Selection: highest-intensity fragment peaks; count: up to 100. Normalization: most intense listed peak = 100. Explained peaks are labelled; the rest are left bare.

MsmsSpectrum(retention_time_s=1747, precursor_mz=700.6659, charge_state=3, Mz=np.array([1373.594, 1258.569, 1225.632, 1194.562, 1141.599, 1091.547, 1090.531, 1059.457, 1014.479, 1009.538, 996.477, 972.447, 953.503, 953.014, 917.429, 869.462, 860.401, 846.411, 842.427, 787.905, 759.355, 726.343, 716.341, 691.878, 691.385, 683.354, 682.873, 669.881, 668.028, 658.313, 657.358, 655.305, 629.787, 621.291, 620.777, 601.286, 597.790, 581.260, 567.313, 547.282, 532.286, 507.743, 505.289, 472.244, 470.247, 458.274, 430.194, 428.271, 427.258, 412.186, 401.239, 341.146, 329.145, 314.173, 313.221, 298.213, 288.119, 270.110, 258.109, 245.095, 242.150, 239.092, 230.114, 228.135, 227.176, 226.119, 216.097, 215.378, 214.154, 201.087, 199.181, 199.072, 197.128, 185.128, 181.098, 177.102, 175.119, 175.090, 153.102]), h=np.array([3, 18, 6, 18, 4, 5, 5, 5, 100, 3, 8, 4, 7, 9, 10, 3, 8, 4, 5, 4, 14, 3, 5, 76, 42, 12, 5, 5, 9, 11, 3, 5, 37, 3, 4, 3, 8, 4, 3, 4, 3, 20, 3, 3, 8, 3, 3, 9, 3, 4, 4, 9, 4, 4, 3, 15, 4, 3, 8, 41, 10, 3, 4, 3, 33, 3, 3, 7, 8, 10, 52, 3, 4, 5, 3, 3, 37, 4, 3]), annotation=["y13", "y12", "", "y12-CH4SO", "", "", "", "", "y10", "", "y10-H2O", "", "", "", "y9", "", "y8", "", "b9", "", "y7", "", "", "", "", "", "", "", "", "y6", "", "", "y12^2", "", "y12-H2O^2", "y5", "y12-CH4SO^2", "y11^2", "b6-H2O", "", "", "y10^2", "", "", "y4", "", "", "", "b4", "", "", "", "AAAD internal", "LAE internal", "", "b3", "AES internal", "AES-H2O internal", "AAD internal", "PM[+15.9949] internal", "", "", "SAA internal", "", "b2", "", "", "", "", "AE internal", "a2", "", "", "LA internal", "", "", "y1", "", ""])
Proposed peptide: LLAESAAADPM[+15.9949]PGTTGMGHTR (99%)
Mods: oxidation on M11
Formula: C86H142N26O31S2
Theoretical neutral mass: 2098.9776 Da
Precursor mass error: -0.8 ppm
Cleavages seen: 14 of 20
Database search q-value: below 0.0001
From protein: Glutamine--fructose-6-phosphate aminotransferase [isomerizing] (glmS, Q0RRN6)
Species: Frankia alni
Observed mass: 2098.976 Da

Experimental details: Taxon: Frankia alni ACN14a. Conditions of this sample: strain: ACN14a. Cleavage enzyme: trypsin. The peptides were measured on Q Exactive.